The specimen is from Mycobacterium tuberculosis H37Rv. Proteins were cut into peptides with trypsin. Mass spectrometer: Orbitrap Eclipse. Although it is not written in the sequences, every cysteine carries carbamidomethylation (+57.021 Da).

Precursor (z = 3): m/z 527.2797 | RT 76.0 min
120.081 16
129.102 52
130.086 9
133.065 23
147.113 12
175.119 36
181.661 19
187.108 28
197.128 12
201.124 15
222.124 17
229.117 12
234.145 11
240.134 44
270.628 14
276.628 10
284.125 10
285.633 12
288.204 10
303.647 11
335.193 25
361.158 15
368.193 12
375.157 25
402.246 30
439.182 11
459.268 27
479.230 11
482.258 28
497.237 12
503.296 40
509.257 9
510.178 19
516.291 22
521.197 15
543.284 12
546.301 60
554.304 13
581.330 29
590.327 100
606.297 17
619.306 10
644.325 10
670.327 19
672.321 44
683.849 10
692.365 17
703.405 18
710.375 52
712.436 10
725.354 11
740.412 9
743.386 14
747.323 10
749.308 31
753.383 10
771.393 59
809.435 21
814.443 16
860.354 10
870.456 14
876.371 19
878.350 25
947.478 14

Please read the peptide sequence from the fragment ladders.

Given a precursor m/z of 527.2797 and a charge of 3+, the neutral mass equals 1578.817 Da.

y fragments, read from the C-terminus, starting with one water and one proton (19.018):
y1 147.113: +128.095 = K
y2 234.145: +87.032 = S
y3 335.193: +101.048 = T
y4 482.258: +147.065 = F
y5 581.330: +99.072 = V
y6 710.375: +129.045 = E
y7 809.435: +99.060 = V
Delta (MH+ - last y): 770.39 = residues left unassigned

For the b series, read from the N-terminus and start from a proton (1.007):
b ion 543.284: +542.277 = residues left unassigned
b ion 672.321: +129.037 = E
b ion 771.393: +99.072 = V
b ion 870.456: +99.063 = V

Result: <542.277>EVVEVFTSK, incomplete where a mass is shown.

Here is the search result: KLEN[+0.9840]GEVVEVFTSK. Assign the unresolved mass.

KLEN[+0.9840]G accounts for the 542.277 gap (calc. 542.270).
Whole peptide: calculated 1578.814 Da, measured 1578.817.

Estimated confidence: 95%
Identified fragments: Imm-F at 120.08, y1-H2O at 129.10, y1-NH3 at 130.09, y1 at 147.11, y2 at 234.15, y3 at 335.19, y4 at 482.26, b5 at 543.28, y5 at 581.33, a6 at 644.33, b6 at 672.32, y6-H2O at 692.37, y6 at 710.38, b7-H2O at 753.38, b7 at 771.39, y7 at 809.44, b8 at 870.46